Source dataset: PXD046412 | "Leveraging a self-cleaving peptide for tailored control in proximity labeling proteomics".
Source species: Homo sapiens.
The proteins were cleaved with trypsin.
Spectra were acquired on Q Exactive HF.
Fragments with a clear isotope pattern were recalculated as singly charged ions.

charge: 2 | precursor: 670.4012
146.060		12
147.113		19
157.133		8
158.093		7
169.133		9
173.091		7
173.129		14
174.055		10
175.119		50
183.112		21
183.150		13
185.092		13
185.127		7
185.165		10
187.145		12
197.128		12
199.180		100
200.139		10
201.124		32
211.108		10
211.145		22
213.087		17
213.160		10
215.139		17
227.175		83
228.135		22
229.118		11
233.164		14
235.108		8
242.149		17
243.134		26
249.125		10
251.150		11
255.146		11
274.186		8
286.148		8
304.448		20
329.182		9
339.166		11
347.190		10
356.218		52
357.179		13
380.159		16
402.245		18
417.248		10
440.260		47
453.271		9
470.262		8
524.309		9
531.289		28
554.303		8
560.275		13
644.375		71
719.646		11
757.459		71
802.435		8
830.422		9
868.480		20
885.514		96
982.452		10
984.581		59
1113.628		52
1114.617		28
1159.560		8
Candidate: LLEVQILEVQR - 99%
Chemical formula: C60H106N16O18
Theoretical neutral mass: 1338.7871 Da
Mass error: +0.6 ppm
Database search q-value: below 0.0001
From protein: GRIP and coiled-coil domain-containing protein 2 (GCC2, Q8IWJ2)
Protein positions: 1084-1094
Protein's organism: Homo sapiens
Neutral mass: 1338.788 Da
Order taken from the database: V9-Q10
Identified fragments: y1 175.119 | y3 402.245 | y4 531.289 | y5 644.375 | y6 757.459 | y7 885.514 | y8 984.581 | y9 1113.628 | b2 227.175 | b3 356.218 | y1-NH3 158.093 | y2-NH3 286.148 | y7-NH3 868.480 | a2 199.180 | internal VQ-CO 200.139 | internal EV-CO 201.124 | internal EV-H2O 211.108 | internal LE-CO 215.139 | internal VQ 228.135 | internal EV 229.118 | internal QI 242.149 | internal LE 243.134 | internal EVQ-H2O 339.166 | internal EVQ 357.179 | internal LEVQ 470.262